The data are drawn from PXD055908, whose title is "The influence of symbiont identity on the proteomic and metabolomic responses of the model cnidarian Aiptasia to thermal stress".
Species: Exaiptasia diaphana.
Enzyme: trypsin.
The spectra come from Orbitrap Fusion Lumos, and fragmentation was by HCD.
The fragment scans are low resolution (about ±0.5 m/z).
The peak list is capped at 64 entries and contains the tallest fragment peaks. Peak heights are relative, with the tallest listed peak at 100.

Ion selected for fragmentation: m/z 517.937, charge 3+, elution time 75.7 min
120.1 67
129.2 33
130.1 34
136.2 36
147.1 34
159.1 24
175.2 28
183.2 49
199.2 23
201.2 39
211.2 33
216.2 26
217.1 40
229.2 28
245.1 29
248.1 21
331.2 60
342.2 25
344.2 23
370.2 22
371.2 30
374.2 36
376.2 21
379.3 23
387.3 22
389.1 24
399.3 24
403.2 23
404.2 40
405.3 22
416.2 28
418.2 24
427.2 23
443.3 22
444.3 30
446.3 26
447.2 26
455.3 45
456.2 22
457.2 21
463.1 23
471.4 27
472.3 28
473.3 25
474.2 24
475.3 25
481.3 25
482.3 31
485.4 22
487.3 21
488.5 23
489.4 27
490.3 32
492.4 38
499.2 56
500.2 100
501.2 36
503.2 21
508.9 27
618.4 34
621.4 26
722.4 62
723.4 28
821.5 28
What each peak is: y1 (147.1), y2 (248.1), y3 (379.3), y4 (492.4), y5 (621.4), y6 (722.4), y7 (821.5), b2 (245.1), b3 (342.2), b4 (455.3), b5 (618.4), y1-H2O (129.2), y4-NH3 (475.3), a2 (217.1), imm(Y) (136.2), y6 M+1 (723.4)
Best hit: DEPIYIVTELMTK
Probability: 0.99
Could also be: none
Molecular formula: C70H114N14O23S | Share of listed intensity explained: 26% | Bonds covered: 11 of 12 | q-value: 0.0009 | Protein match: Tyrosine-protein kinase (A0A913YB70) | Protein positions: 308-320 | Order taken from the database: D1-E2